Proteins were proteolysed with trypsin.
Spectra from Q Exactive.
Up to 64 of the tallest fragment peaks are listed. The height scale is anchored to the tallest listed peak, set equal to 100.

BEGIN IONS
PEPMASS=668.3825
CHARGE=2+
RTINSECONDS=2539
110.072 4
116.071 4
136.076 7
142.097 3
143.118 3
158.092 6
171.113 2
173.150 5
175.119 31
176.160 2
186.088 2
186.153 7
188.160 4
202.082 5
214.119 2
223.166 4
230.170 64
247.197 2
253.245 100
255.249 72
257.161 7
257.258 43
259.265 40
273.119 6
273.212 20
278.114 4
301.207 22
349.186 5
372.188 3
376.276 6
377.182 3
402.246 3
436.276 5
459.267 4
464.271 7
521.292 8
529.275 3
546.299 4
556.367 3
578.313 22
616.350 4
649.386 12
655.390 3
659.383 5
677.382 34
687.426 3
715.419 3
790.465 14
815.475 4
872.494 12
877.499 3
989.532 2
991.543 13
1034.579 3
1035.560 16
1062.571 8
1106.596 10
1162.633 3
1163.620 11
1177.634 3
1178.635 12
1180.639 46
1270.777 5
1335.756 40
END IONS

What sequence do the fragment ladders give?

The precursor at m/z 668.3825 with charge 2+ has a neutral mass of 1334.750 Da.

Stepping through the y ions from the C-terminus, beginning from water plus a proton (19.018):
y1 175.119: +156.101 = R
y? 402.246: +227.127 = a gap that may be A + R, or L/I + N, or Q + V (this step gives no order)
y? 459.267: +57.021 = G
y? 546.299: +87.032 = S
y? 659.383: +113.084 = L/I
y? 815.475: +156.092 = a gap that may be R, or G + V (this step gives no order)
y? 872.494: +57.019 = G
y? 1035.560: +163.066 = Y
The gap from the last y ion to the whole peptide (MH+) is 300.20, which corresponds to A with the terminal +229.16

With a proton (1.007) as the starting point, the b ladder from the N-terminus reads:
b1 301.207: +300.200 = A with the terminal +229.16
b2 464.271: +163.064 = Y
b3 521.292: +57.021 = G
b4 578.313: +57.021 = G
b5 677.382: +99.069 = V
b6 790.465: +113.083 = L/I
b7 877.499: +87.034 = S
b? 991.543: +114.044 = perhaps N, or G + G
b? 1062.571: +71.028 = A
What remains between the final b ion and the whole peptide (MH+, less water)? 255.18 = a gap that may be R + V (this step gives no order)

Joining the ladders at b 991.543 and y 402.246: 57.02 = G
Joining the ladders at b 1062.571 and y 175.119: 99.08 = V

The peptide in the match is (tmt)-AYGGVLSGGAVR, at 1334.751 Da by calculation. Caveat: nothing in these steps tells L from I.

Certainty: very strong
Peak identities: 175.119: y(1); 402.246: y(4); 459.267: y(5); 546.299: y(6); 659.383: y(7); 815.475: y(9); 872.494: y(10); 1035.560: y(11); 301.207: b(1); 464.271: b(2); 521.292: b(3); 578.313: b(4); 677.382: b(5); 790.465: b(6); 877.499: b(7); 991.543: b(9); 1062.571: b(10); 158.092: y(1)-NH3; 257.161: y(2)-NH3; 529.275: y(6)-NH3; 273.212: a(1); 436.276: a(2); 649.386: a(5); 1034.579: a(10); 1335.756: precursor; 186.088: GGA internal; 202.082: SGG internal; 214.119: GGV internal; 273.119: SGGA internal; 278.114: YGG internal; 377.182: YGGV internal; 136.076: immonium Y; 230.170: intact tag